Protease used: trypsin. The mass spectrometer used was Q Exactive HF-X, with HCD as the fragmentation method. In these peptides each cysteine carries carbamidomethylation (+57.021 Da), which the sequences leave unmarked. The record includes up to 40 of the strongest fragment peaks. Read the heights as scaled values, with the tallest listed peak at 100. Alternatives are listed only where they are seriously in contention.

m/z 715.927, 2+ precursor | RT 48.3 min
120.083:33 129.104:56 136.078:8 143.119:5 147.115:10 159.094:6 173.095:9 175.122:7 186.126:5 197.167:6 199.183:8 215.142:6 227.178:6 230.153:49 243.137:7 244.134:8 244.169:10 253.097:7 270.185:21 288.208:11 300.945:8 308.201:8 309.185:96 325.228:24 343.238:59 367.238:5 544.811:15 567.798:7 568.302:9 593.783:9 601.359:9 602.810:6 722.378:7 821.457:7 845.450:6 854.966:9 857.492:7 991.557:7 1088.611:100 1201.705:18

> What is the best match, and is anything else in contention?
- TKLPGLVFTETPK [99%]

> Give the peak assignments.
* 120.083 = imm. F
* 129.104 = y1-H2O
* 147.115 = y1
* 230.153 = b2
* 244.169 = y2
* 270.185 = int. GLV
* 325.228 = b3-H2O
* 343.238 = b3
* 367.238 = int. PGLV
* 544.811 = y10^2+
* 601.359 = y11^2+
* 722.378 = y6
* 821.457 = y7
* 991.557 = y9
* 1088.611 = y10
* 1201.705 = y11

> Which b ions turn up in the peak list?
b2 and b3.

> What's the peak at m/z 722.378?
m/z 722.378 is identified as y6, representing the last 6 residues (FTETPK), charge 1+.